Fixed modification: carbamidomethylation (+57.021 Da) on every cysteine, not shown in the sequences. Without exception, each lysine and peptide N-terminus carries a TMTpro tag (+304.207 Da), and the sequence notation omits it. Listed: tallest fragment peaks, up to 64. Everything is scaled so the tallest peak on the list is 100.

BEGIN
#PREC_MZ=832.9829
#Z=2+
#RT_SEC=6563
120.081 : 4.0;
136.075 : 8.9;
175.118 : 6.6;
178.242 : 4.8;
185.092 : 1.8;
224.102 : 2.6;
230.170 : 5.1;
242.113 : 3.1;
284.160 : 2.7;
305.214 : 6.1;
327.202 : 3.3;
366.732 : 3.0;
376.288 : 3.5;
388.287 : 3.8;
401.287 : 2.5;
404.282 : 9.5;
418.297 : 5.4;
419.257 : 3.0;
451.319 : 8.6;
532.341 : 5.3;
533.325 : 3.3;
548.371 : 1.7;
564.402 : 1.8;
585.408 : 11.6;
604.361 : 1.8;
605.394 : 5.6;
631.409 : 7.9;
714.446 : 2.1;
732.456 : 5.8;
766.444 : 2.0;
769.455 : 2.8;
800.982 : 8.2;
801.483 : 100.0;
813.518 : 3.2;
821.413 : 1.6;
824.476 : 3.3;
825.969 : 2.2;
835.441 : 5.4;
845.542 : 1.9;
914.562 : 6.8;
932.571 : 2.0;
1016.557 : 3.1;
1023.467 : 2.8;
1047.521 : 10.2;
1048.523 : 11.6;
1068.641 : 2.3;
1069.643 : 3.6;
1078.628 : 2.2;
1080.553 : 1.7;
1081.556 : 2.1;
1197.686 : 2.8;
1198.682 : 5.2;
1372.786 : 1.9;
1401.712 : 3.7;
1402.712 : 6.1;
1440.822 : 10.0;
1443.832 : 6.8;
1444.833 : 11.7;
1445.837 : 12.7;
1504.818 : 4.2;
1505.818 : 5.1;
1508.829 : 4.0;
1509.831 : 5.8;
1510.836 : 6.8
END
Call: VEAM(+15.99)TLDLALLR (0.90)
Modifications: oxidation on M4
Elemental formula: C67[13C]7H130N16[15N]2O22S
Mass error: +0.5 ppm
Share of listed intensity explained: 19%
Species: Homo sapiens
Observed mass: 1663.951 Da
Stretches of unproven order: L6-D7, L8-A9
Fragment annotation: 175.118 [y1]; 401.287 [y3]; 585.408 [y5]; 813.518 [y7]; 914.562 [y8]; 404.282 [b1]; 533.325 [b2]; 604.361 [b3]; 1080.553 [b7]; 1068.641 [y10-64]; 1197.686 [y11-64]; 1016.557 [b7-64]; 376.288 [a1]; 800.982 [precursor-64^2]; 305.214 [whole tag]; 1081.556 [b7 13C]

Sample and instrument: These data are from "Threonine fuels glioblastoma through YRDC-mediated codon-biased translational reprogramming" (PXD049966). Biological source: Homo sapiens. Conditions of this sample: strain: GSC456; material: glioblastoma stem cells; health: glioblastoma; fraction: 04. Proteins were digested with trypsin. Spectra were acquired by HCD fragmentation; the instrument was Orbitrap Fusion Lumos.